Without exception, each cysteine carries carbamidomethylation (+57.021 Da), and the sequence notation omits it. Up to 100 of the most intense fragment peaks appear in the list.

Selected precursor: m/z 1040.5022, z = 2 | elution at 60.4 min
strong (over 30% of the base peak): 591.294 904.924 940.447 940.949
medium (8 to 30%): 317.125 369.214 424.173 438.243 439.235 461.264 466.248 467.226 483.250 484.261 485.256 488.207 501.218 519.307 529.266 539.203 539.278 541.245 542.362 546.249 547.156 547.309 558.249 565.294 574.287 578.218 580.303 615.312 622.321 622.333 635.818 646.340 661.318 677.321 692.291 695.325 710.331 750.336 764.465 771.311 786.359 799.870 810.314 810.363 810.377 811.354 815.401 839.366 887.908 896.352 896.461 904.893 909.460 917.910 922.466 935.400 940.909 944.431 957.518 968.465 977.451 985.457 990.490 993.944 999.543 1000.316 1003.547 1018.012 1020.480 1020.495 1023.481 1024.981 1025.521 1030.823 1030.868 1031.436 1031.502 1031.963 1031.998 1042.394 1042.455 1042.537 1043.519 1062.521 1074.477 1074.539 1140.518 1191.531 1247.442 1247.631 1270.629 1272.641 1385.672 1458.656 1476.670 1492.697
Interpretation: LSAPNPDDPLANDVAEQWK [99%]
Mods: none; Molecular formula: C91H138N24O32; Intensity explained: 28%; Cleavages seen: 9 of 18; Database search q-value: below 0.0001; Protein match: Ubiquitin-conjugating enzyme E2 N (UBE2N, P61088); Protein positions: 112-130; Organism: Homo sapiens; Observed mass: 2078.990 Da; Cleavage: one end was not made by the enzyme
Fragment ions: y16++ = 904.924, y17++ isotope = 940.949, y17++ = 940.447, b5 = 483.250, y11 = 1270.629, precursor-NH3++ = 1031.998, b8 = 810.363, b10 = 1020.495, y11++ = 635.818, y5 = 661.318, int PNPDD = 539.203, b4 = 369.214, b7 = 695.325, b6 = 580.303, precursor-H2O++ = 1031.502, b7-H2O = 677.321, y12 = 1385.672

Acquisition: The sample comes from Homo sapiens. Conditions of this sample: material: esophagogastric junction tissue. The digestion used trypsin. Tandem mass spectra were obtained on autoflex.